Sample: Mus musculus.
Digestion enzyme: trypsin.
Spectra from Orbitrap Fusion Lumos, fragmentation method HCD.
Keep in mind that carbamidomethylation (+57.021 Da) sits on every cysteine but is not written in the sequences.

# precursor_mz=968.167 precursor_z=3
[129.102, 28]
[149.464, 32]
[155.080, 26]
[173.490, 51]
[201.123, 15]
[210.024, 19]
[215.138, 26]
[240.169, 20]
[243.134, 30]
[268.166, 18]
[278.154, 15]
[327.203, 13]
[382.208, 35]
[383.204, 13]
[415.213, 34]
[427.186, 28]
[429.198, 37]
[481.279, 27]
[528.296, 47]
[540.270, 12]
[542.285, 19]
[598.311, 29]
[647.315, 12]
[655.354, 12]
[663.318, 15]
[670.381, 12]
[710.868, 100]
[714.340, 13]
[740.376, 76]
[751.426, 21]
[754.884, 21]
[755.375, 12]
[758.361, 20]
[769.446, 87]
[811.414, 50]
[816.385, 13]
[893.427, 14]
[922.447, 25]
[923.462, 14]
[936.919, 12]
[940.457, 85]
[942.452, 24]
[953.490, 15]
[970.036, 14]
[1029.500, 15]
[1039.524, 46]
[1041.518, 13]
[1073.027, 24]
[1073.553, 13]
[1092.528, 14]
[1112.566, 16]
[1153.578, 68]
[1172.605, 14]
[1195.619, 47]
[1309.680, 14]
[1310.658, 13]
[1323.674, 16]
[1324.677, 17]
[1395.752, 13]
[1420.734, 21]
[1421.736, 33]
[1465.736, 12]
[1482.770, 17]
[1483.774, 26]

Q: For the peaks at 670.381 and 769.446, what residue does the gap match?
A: The residue mass of valine (V) is 99.068, which matches the gap of 99.065.

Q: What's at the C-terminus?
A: The residue is lysine (K).

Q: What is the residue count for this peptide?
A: 27 residues.

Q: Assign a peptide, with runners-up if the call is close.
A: LEGEIKVPDVDISSPGINVEAPDIHMK (high, 99%)

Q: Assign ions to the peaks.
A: 278.154 [y2], 415.213 [y3], 528.296 [y4], 740.376 [y6], 811.414 [y7], 940.457 [y8], 1039.524 [y9], 1153.578 [y10], 1323.674 [y12], 1420.734 [y13], 710.868 [y13++], 243.134 [b2], 429.198 [b4], 542.285 [b5], 670.381 [b6], 769.446 [b7], 1195.619 [b11], 598.311 [b11++], 1482.770 [b14], 129.102 [y1-H2O], 922.447 [y8-H2O], 1172.605 [y22-NH3++], 1465.736 [b14-NH3], 1073.553 [b21-NH3++], 215.138 [a2], 155.080 [int. PG], 201.123 [int. IS], 268.166 [int. PGI], 327.203 [int. INV], 382.208 [int. PGIN], 427.186 [int. PDVD], 481.279 [int. PGINV], 540.270 [int. PDVDI], 1324.677 [y12 M+1], 1421.736 [y13 M+1], 1483.774 [b14 M+1]

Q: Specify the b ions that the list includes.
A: b2, b4, b5, b6, b7, b11 and b14.

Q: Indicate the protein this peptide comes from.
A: AHNAK nucleoprotein (Ahnak, E9Q616), residues 4893 to 4919.